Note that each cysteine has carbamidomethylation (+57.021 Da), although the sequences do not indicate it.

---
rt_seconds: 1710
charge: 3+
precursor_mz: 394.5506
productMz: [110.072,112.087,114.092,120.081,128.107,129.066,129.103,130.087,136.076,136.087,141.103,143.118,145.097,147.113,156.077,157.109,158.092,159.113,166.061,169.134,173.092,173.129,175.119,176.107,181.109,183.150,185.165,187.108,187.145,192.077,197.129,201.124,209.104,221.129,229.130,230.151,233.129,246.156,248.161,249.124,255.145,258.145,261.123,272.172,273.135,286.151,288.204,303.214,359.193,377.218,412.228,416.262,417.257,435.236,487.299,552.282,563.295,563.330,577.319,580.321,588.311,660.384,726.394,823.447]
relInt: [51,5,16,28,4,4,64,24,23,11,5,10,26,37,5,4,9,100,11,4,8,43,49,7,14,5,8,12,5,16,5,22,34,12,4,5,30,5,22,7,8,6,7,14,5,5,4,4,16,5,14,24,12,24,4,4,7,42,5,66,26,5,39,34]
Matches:
* SVTAPYKYPR (very strong)
Modified residues: none; Molecular formula: C55H84N14O15; Precursor error: +5.0 ppm; Intensity explained: 35%; Bond coverage: 7 of 9; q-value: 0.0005
Labelled peaks:
| m/z | ion |
|---|---|
| 112.087 | imm. R-NH3 |
| 136.076 | imm. Y |
| 157.109 | y_1-H2O |
| 158.092 | y_1-NH3 |
| 159.113 | a_2 |
| 175.119 | y_1 |
| 187.108 | b_2 |
| 255.145 | y_2-NH3 |
| 272.172 | y_2 |
| 359.193 | b_4 |
| 412.228 | y_6^2 |
| 435.236 | y_3 |
| 552.282 | internal PYKY |
| 563.330 | y_4 |
| 726.394 | y_5 |
| 823.447 | y_6 |

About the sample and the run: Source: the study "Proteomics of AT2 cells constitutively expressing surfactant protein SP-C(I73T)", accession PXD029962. The material is from Mus musculus. Sample details: strain: C57BL/6J; material: isolated lung alveolar type 2 cells; genotype: Sftpc I73T knock-in (I73T/CreERT). Proteins were proteolysed with trypsin. The spectra come from Q Exactive HF, and fragmentation was by HCD.